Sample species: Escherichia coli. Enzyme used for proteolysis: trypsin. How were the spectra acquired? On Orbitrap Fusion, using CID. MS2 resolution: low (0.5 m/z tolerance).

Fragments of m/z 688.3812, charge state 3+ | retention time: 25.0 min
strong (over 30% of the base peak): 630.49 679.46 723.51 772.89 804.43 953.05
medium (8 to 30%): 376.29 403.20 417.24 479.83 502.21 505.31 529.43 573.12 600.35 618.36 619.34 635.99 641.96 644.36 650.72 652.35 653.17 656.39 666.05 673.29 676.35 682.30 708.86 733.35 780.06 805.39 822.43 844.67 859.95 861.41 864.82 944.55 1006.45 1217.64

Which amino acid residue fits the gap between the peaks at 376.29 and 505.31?
Spacing 129.02 -> glutamate (E), residue mass 129.04.

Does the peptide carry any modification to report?
Yes, the peptide has a TMT 6/10/11-plex tag on the N-terminus and a TMT 6/10/11-plex tag on K14.

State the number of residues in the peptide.
14 amino acid residues.

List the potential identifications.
{"[TMT6plex]-DRFNVPVSDADIEK[TMT6plex]": "99%"}

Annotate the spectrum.
y1 376.29 | b6 2+ 479.83 | y2 505.31 | b7 2+ 529.43 | b8 2+ 573.12 | y3-H2O 600.35 | y3 618.36 | y3 iso1 619.34 | b9 2+ 630.49 | b10 2+ 666.05 | parent-H2O 3+ 682.30 | y11 2+ 708.86 | b11 2+ 723.51 | y4 733.35 | y12-H2O 2+ 772.89 | b12 2+ 780.06 | y5 804.43 | y5 iso1 805.39 | b13 2+ 844.67 | y13 2+ 859.95 | b5 861.41 | y7 1006.45